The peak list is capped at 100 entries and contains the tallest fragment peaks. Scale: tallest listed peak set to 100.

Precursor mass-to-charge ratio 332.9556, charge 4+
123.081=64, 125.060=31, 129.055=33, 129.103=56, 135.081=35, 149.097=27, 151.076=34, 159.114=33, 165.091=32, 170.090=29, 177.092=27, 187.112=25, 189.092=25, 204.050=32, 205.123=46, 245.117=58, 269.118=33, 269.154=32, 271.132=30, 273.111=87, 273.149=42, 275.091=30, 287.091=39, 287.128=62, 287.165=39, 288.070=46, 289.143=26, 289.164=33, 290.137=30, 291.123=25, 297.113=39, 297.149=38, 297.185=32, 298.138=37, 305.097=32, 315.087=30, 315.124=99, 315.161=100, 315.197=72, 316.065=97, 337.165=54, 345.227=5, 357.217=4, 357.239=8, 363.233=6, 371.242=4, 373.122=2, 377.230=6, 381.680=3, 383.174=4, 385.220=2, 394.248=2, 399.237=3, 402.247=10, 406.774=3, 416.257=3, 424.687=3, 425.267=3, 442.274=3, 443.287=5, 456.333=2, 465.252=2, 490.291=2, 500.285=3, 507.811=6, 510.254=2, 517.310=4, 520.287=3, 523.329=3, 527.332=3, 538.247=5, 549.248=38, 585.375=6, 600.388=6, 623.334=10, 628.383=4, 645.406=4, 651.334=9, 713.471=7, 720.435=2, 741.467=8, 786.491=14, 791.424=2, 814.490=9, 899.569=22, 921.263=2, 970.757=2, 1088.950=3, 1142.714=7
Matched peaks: {"b3": 315.197, "y2": 289.164, "a2": 159.114, "b2": 187.112, "a7": 786.491, "y3": 402.247, "b7": 814.490, "y9": 1142.714, "y8++": 507.811, "y7++": 443.287, "b6++": 357.217, "b7-NH3++": 399.237, "y3-NH3": 385.220}
Possible identities: {"SVKELRTILNR": "90%"}
Modified residues: none
Formula: C57H105N19O17
Theoretical neutral mass: 1327.7936 Da
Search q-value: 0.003
From protein: Calpain-1 catalytic subunit (CAPN1, P07384)
Position in protein: 562-572

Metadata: The origin of the sample is Homo sapiens. The sample: material: lung tumor tissue; clinical group: non-small cell lung carcinoma; extract: MHC class I immunoprecipitation (W6/32), eluted peptides. Undigested sample; no protease applied. For these measurements the instrument was orbitrap.